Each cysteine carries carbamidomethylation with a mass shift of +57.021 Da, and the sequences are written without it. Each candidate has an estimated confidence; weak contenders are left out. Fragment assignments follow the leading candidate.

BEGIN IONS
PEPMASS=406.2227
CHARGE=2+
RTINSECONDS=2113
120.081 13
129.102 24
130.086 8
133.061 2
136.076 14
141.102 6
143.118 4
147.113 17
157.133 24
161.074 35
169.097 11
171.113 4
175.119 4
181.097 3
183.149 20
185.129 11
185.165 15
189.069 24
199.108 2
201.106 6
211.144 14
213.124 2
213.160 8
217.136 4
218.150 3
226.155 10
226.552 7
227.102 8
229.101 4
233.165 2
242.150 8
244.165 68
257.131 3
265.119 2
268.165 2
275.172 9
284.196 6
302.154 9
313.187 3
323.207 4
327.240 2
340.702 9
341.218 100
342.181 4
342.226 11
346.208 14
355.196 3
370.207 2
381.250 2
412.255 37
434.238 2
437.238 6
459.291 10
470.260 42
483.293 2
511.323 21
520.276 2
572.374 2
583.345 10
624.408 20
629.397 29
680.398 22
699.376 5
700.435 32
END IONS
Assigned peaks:
* 129.102 = y1-H2O
* 130.086 = y1-NH3
* 147.113 = y1
* 201.106 = a2
* 226.155 = y2-H2O
* 229.101 = b2
* 244.165 = y2
* 340.702 = y6²⁺
* 342.181 = b3
* 355.196 = y3-H2O
* 437.238 = internal PLPE
* 470.260 = y4
* 583.345 = y5
* 680.398 = y6
Putative peptide: MPLPEPK
How sure: high
Alternatives: none
PTMs: none
Elemental formula: C37H62N8O10S
Calculated monoisotopic mass: 810.4310 Da
Backbone bonds with an ion: 5 of 6
Protein match: Polyribonucleotide nucleotidyltransferase (pnp, H9U9Z9)
Residues: 230-236
Taxon: Fervidobacterium pennivorans
Stretches of unproven order: P4-E5

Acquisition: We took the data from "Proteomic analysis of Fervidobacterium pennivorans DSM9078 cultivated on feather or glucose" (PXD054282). Organism of origin: Fervidobacterium pennivorans DSM 9078. Sample conditions: strain: DSM 9078; genome: CP003260. The digesting enzyme was trypsin. MS used: Orbitrap Exploris 480.